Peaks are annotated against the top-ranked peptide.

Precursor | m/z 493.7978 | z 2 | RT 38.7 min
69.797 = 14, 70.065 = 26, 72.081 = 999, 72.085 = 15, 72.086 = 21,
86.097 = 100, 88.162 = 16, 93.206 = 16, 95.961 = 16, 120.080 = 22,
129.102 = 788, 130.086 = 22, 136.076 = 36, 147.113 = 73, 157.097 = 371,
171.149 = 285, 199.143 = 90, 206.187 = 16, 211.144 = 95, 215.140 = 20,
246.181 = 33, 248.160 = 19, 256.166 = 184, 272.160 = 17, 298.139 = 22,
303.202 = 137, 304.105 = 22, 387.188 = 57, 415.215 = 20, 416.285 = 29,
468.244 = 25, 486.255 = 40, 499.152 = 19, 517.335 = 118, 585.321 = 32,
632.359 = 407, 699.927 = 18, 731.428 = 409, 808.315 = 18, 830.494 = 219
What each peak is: 147.113 = y1 +K | 246.181 = y2 +V | 303.202 = y3 +G | 416.285 = y4 +I | 517.335 = y5 +T | 632.359 = y6 +D | 731.428 = y7 +V | 830.494 = y8 +V | 157.097 = b2 +GV | 256.166 = b3 +V | 130.086 = y1-NH3 | 129.102 = a2 | 171.149 = int VV-CO | 199.143 = int VV | 215.140 = int TI | 272.160 = int TIG | 387.188 = int DTIG | 415.215 = int VVDT | 72.081 = imm V | 86.097 = imm L/I
Potential peptides:
- GVVVDTIGVK: 0.99
Theoretical neutral mass: 985.5808 Da; Precursor mass error: +0.3 ppm; Matched intensity: 90%; Protein: 3-hexulose-6-phosphate synthase (SAMN05192545_1345, A0ABY0UBX5); Position in protein: 106-115; Order not shown by the fragments: G1-V2

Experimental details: Sample species: Maribacter sp. MAR_2009_72. Protein digestion was performed with trypsin. Instrument: Q Exactive HF (fragmentation by HCD).